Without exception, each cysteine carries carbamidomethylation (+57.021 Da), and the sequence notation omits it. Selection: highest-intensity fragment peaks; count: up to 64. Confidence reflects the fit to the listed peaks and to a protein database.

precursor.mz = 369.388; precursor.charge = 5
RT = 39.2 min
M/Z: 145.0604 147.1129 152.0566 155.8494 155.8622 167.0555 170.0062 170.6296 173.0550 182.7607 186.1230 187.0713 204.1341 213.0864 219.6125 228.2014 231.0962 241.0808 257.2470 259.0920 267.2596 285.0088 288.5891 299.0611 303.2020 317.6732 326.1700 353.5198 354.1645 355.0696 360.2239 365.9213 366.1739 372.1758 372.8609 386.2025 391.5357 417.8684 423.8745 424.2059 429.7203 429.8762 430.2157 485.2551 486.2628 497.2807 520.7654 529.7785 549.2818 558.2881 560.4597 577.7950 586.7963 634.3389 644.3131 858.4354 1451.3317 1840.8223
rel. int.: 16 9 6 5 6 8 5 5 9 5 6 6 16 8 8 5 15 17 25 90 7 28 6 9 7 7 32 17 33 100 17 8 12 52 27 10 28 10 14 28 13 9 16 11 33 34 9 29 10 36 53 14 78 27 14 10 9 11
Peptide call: EEILAN(+0.98)GGSLSHHHGVGK
Confidence: 0.99
Lower-ranked matches: none in contention
Mods: deamidation on N6
Molecular formula: C78H123N25O27
Explained intensity: 60%
Stretches of unproven order: none
Identified fragments: b2 259.0920; y12^2 586.7963; b3 372.1758; y11^2 558.2881; y5 497.2807; y9^2 486.2628; b3-18 354.1645; y10^2 529.7785; y12^3 391.5357; y6 634.3389; y10^3 353.5198; b2-18 241.0808; y4 360.2239; y2 204.1341; int. GS 145.0604; a2 231.0962; y12-18^2 577.7950; y13^2 644.3131; y8^2 429.7203; b4 485.2551; y11-18^2 549.2818; y7^2 386.2025; y8 858.4354; y13^3 429.8762; int. N(+0.98)G 173.0550; y1 147.1129; y10-18^2 520.7654; y3 303.2020; y6^2 317.6732; int. AN(+0.98) 187.0713; y2-18 186.1230

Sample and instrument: Sampled organism(s): Homo sapiens. Experimental condition: strain: NB4; material: cells; medium: RPMI-1640; method: label-free nanoLC-MS/MS, Q Exactive, Top10 HCD. Proteolysis was carried out with trypsin. Fragmentation | HCD.